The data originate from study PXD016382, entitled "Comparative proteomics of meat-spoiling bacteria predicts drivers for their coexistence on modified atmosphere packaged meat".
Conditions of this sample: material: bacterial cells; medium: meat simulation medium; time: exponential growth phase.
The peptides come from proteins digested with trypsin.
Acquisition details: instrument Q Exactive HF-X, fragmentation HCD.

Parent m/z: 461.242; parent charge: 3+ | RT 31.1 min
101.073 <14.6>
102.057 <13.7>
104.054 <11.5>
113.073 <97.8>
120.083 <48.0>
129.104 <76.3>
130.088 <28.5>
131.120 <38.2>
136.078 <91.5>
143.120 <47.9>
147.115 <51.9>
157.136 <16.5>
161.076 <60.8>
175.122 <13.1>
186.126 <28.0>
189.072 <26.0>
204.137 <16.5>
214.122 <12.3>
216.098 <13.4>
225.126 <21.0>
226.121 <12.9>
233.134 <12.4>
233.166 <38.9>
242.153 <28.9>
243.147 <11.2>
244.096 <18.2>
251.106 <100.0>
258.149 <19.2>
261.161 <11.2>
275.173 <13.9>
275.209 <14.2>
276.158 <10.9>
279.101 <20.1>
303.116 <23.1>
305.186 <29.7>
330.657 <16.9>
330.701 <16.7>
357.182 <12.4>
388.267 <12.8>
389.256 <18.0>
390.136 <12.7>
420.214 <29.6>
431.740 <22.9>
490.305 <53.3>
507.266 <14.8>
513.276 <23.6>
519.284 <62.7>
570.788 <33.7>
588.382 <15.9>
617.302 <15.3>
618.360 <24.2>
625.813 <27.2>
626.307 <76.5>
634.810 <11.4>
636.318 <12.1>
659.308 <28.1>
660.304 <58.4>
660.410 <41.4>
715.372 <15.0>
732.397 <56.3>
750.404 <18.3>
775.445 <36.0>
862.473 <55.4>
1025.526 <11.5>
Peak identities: 147.115: y1; 275.209: y2; 389.256: y3; 490.305: y4; 660.410: y6; 775.445: y7; 862.473: y8; 431.740: y8++; 1025.526: y9; 513.276: y9++; 570.788: y10++; 634.810: y11++; 242.153: b2; 357.182: b3; 129.104: y1-H2O; 130.088: y1-NH3; 625.813: y11-H2O++; 626.307: y11-NH3++; 225.126: b2-NH3; 101.073: immonium Q; 136.078: immonium Y
Top hit: IQDYSDGLTNKK
Estimated probability: 99%
Other candidates: none close
Modifications: none
Formula: C59H96N16O22
Calculated mass: 1380.6885 Da
Explained intensity: 39%
Cleavages seen: 10 of 11
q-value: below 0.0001
Observed mass: 1380.704 Da
Probably co-isolated: GMNVVDTGK (2+), giving 189.072: b2; 204.137: y2; 303.116: b3; 305.186: y3; 420.214: y4; 519.284: y5; 732.397: y7